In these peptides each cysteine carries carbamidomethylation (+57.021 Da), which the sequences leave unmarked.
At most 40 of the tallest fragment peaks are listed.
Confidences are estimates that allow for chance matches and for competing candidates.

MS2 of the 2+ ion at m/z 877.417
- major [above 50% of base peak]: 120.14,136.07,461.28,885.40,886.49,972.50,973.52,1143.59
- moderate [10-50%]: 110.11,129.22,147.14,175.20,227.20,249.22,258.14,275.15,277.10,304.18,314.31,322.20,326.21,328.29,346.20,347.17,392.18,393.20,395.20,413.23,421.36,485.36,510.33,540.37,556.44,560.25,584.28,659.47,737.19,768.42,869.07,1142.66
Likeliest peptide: FEDGYGLSPEVVDQAK
How sure: firm
Runners-up: none close
Modifications: none
Chemical formula: C78H116N18O28
Calculated monoisotopic mass: 1752.8206 Da
Share of listed intensity explained: 35%
Backbone bonds with an ion: 10 of 15
Ion assignments: 136.07: immonium Y | 147.14: y1 | 249.22: a2 | 277.10: b2 | 346.20: y3 | 392.18: b3 | 461.28: y4 | 560.25: y5 | 659.47: y6 | 885.40: y8 | 972.50: y9 | 1142.66: y11

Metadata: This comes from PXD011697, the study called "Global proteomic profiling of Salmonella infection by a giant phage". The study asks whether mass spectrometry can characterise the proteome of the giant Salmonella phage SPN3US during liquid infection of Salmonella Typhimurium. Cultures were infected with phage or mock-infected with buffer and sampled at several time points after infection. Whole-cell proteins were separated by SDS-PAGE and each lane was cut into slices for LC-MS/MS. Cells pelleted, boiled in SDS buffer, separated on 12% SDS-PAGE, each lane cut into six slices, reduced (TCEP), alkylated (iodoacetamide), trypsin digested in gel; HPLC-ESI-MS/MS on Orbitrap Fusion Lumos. Experimental condition: organism: Salmonella enterica serovar Typhimurium; material: cells; medium: M9CA medium with glucose. Digested with trypsin. Note that the instrument was Orbitrap Fusion Lumos. Low-resolution MS/MS; allow 0.5 m/z on fragment masses.